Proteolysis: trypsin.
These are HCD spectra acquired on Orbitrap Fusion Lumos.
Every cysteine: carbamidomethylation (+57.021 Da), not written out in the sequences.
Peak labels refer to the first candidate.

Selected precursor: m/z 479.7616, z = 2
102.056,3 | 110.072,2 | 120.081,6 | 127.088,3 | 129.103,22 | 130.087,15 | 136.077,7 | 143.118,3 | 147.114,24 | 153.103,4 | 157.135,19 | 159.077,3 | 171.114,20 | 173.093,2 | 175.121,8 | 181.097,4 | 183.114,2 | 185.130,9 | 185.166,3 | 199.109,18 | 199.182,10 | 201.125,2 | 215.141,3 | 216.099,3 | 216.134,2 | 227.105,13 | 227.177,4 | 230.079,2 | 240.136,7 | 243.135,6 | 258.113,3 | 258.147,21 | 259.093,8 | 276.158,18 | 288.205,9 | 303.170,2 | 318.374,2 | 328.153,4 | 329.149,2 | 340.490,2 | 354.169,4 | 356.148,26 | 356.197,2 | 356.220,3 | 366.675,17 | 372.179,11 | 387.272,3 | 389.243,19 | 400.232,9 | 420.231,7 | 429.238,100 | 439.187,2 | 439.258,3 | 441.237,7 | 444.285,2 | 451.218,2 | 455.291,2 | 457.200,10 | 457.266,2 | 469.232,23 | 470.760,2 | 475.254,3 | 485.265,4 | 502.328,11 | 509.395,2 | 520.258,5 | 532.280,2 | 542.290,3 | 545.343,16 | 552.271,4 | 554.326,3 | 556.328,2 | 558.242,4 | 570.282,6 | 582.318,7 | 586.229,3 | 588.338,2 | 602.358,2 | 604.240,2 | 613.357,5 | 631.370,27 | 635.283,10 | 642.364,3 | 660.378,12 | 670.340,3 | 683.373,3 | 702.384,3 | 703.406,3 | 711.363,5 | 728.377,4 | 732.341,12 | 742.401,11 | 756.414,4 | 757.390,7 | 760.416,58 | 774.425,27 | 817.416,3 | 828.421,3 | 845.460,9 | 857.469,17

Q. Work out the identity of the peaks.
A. 147.114 = y1, 276.158 = y2, 389.243 = y3, 502.328 = y4, 631.370 = y5, 760.416 = y6, 857.469 = y7, 429.238 = y7^2, 199.109 = b2, 328.153 = b3, 457.200 = b4, 570.282 = b5, 683.373 = b6, 129.103 = y1-H2O, 130.087 = y1-NH3, 258.147 = y2-H2O, 613.357 = y5-H2O, 742.401 = y6-H2O, 420.231 = y7-H2O^2, 181.097 = b2-H2O, 439.187 = b4-H2O, 552.271 = b5-H2O, 171.114 = a2, 542.290 = a5, 470.760 = precursor-H2O^2, 199.182 = internal-II-CO, 215.141 = internal-EI-CO, 227.105 = internal-PQ[Deamidated], 227.177 = internal-II, 243.135 = internal-EI, 259.093 = internal-Q[Deamidated]E, 354.169 = internal-Q[Deamidated]EI-H2O, 356.148 = internal-PQ[Deamidated]E, 356.220 = internal-EII, 372.179 = internal-Q[Deamidated]EI, 469.232 = internal-PQ[Deamidated]EI, 485.265 = internal-Q[Deamidated]EII, 582.318 = internal-PQ[Deamidated]EII, 711.363 = internal-PQ[Deamidated]EIIE, 102.056 = imm. E

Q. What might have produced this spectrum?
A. TPQ[Deamidated]EIIEK
Certainty: 0.99

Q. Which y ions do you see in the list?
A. y1, y2, y3, y4, y5, y6 and y7.

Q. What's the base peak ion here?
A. The peak at m/z 429.238 comes from y7^2, that is, the last 7 residues (PQEIIEK), charge 2+.